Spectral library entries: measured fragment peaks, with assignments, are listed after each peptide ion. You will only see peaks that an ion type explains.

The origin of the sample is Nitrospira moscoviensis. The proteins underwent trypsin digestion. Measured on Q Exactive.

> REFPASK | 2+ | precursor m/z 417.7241
60.045	18	Imm-S
70.066	70	Imm-P
84.045	10	Imm-E-H2O
84.081	97	Imm-K-NH3
101.107	7	Imm-K
112.087	11	Imm-R-NH3
120.080	100	Imm-F
129.102	84	y1-H2O
130.086	51	y1-NH3
147.112	59	y1
216.133	11	y2-H2O
234.143	32	y2
265.638	7	b4++
269.123	11	b2-NH3
286.149	12	b2
402.231	5	y4
405.222	7	a3
433.217	42	b3
502.273	4	a4
530.268	5	b4
573.311	26	a5
601.306	23	b5
660.341	11	a6
670.328	3	b6-H2O
688.334	7	b6
ID confidence: confident

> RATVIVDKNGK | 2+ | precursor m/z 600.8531
84.081	51	Imm-K-NH3
86.097	6	Imm-L/I
129.102	100	y1-H2O
130.086	9	y1-NH3
147.112	17	y1
186.123	16	y2-H2O
204.134	48	y2
244.128	8	internal DK
300.165	6	y3-H2O
301.149	23	y3-NH3
318.176	42	y3
400.265	7	a4
411.233	10	b4-NH3
428.258	13	b4
429.246	5	y4-NH3
446.270	25	y4
490.285	10	b9-H2O++
490.779	40	b9-NH3++
499.289	14	b9++
513.349	10	a5
519.288	6	b10-NH3++
524.320	5	b5-NH3
527.802	13	b10++
541.344	30	b5
591.848	34	precursor-H2O++
592.343	60	precursor-NH3++
612.419	17	a6
640.411	32	b6
738.414	12	b7-NH3
755.437	95	b7
773.456	12	y7
883.536	35	b8
997.565	16	b9
ID confidence: confident

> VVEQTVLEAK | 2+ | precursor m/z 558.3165
84.045	4	Imm-E-H2O
84.081	6	Imm-K-NH3
86.097	8	Imm-L/I
101.071	6	Imm-Q
102.055	5	Imm-E
129.102	15	y1-H2O
130.086	7	y1-NH3
147.112	19	y1
171.148	100	a2
199.143	32	b2
201.122	10	y2-NH3
212.102	4	internal QT-H2O
213.159	3	internal VL
218.149	22	y2
229.117	6	internal VE
230.112	2	internal QT
240.097	9	internal EQ-H2O
243.132	4	internal LE
258.106	5	internal EQ
314.168	2	internal LEA
314.205	3	internal TVL
329.180	11	y3-H2O
341.143	11	internal EQT-H2O
347.190	10	y3
359.155	3	internal EQT
443.246	2	y4-NH3
458.222	4	internal VEQT
460.275	22	y4
660.388	12	y6
771.423	4	y7-NH3
788.446	6	y7
899.486	5	y8-H2O
900.457	2	y8-NH3
917.490	17	y8
1016.558	3	y9
ID confidence: confident